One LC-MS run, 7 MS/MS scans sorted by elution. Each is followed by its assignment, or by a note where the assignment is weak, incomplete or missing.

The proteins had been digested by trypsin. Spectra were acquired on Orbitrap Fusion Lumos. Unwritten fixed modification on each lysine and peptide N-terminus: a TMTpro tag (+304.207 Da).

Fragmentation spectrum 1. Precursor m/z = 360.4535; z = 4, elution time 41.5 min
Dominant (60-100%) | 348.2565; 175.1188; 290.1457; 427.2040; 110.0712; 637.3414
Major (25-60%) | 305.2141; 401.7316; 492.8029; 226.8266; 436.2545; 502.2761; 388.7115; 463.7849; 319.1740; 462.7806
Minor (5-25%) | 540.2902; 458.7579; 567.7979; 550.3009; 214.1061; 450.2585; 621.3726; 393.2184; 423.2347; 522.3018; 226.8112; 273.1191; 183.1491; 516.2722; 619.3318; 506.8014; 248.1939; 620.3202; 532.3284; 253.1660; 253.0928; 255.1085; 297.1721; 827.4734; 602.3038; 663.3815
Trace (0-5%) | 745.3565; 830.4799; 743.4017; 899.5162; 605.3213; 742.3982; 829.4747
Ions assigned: none made
Match: no peptide assigned

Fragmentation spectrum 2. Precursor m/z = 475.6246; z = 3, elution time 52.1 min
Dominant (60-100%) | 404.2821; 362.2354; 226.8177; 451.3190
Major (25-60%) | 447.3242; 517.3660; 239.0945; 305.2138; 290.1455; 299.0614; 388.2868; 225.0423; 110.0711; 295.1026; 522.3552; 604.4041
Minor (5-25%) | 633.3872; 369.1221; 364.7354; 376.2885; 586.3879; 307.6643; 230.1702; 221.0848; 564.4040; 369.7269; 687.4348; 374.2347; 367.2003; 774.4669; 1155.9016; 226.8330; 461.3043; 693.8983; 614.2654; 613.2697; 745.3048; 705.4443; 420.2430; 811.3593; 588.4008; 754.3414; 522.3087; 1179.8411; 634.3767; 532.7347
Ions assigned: 404.2821 (b1) | 451.3190 (y1) | 517.3660 (b2) | 305.2138 (cleaved tag) | 522.3552 (y2) | 604.4041 (b3) | 633.3872 (y3-H2O) | 376.2885 (a1) | 586.3879 (b3-H2O) | 687.4348 (b4-H2O) | 774.4669 (b5) | 705.4443 (b4) | 634.3767 (y3-NH3)
Match: VLSTS(-18.01)EAK (45%); else VLSTSE(-18.01)AK (35%); else VLST(-18.01)SEAK (5%)

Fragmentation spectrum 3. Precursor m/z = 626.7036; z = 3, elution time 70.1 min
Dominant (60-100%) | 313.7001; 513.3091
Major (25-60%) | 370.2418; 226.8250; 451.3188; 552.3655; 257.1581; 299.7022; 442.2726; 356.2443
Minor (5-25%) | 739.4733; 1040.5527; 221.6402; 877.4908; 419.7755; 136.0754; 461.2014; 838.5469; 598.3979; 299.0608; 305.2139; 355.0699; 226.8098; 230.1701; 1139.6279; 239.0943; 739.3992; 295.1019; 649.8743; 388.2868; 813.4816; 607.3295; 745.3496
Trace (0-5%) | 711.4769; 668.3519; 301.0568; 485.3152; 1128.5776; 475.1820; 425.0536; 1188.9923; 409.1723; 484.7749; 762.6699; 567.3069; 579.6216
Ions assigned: 313.7001 (b3++) | 513.3091 (b2) | 370.2418 (b4++) | 451.3188 (y1) | 552.3655 (y2) | 257.1581 (b2++) | 442.2726 (b1) | 739.4733 (b4) | 1040.5527 (y6) | 221.6402 (b1++) | 877.4908 (y5) | 419.7755 (b5++) | 136.0754 (imm. Y) | 838.5469 (b5) | 598.3979 (a3) | 305.2139 (cleaved tag) | 1139.6279 (y7) | 607.3295 (b8++) | 711.4769 (a4) | 485.3152 (a2) | 475.1820 (VYD(-18.01)D internal)
Match: HALIVYD(-18.01)DLTK (50%); else HALIVYDD(-18.01)LTK (40%)

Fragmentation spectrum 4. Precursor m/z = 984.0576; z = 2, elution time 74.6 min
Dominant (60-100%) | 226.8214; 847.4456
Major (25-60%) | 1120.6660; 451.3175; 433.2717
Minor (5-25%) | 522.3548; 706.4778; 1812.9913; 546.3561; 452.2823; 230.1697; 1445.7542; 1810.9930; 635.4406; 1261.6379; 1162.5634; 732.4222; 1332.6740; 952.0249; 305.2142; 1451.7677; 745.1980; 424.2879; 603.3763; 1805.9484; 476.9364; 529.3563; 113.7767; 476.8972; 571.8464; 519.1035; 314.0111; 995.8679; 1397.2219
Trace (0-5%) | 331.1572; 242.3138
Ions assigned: 847.4456 (b5) | 1120.6660 (y7) | 451.3175 (y1) | 433.2717 (b1) | 522.3548 (y2) | 706.4778 (y4) | 546.3561 (b2) | 1445.7542 (b10) | 635.4406 (y3) | 1261.6379 (b8) | 1162.5634 (b7) | 732.4222 (b4) | 1332.6740 (b9) | 305.2142 (cleaved tag) | 603.3763 (b3)
Match: QLGEDPW(+31.99)VAIAK (90%)
Modifications: dioxidation on W7 | Calculated mass: 1966.1021 Da

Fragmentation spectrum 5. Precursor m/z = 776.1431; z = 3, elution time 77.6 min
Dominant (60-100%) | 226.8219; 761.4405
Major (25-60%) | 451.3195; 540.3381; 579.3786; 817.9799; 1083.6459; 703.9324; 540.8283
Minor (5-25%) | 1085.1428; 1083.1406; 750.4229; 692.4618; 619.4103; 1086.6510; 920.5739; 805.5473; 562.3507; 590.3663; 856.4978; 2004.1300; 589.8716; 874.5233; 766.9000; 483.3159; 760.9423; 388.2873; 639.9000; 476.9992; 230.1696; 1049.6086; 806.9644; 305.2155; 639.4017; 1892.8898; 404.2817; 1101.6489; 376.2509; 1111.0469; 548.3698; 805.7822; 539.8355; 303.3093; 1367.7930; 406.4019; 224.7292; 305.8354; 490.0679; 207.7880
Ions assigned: 761.4405 (b8++) | 451.3195 (y1) | 540.3381 (b4++) | 579.3786 (y2) | 817.9799 (b9++) | 703.9324 (b7++) | 692.4618 (y3) | 920.5739 (y5) | 805.5473 (y4) | 562.3507 (y2-NH3) | 589.8716 (b5++) | 874.5233 (b10++) | 639.9000 (b6++ M+1) | 1049.6086 (y6) | 305.2155 (cleaved tag) | 639.4017 (b6++) | 404.2817 (b1)
Match: VKQDVVQ(+0.98)DLIQK (65%); else VKQ(+0.98)DVVQDLIQK (35%)

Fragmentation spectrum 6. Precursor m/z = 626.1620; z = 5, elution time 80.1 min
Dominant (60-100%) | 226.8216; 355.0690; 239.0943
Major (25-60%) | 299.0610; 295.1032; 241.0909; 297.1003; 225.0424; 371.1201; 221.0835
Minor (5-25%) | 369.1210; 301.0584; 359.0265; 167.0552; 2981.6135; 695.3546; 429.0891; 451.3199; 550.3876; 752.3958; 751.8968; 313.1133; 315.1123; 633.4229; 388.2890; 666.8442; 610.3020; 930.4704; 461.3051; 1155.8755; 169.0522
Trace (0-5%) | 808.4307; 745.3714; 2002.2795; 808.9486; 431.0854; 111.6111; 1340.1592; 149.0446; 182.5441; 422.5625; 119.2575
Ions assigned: 695.3546 (b10++) | 451.3199 (y1) | 550.3876 (y2) | 752.3958 (b11++ M+1) | 751.8968 (b11++) | 633.4229 (y6++) | 666.8442 (b9++) | 610.3020 (b8++) | 930.4704 (b14++) | 808.4307 (b12++)
Match: SDDNRNNVIGLLEDPKSVVK isolated at M+2 (90%)
Modifications: only the fixed ones | Calculated mass: 3123.7710 Da

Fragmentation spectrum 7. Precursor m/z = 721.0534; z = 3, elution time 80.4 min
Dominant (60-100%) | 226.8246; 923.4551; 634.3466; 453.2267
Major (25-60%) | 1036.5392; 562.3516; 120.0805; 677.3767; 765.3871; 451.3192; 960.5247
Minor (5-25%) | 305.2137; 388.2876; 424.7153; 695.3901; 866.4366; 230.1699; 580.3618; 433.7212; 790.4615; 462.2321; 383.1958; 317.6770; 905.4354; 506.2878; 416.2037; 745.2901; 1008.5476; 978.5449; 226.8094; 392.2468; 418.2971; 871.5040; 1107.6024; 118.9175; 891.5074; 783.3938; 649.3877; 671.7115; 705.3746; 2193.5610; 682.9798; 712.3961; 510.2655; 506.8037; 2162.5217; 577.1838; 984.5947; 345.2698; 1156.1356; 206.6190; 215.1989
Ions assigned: none made
Match: no peptide assigned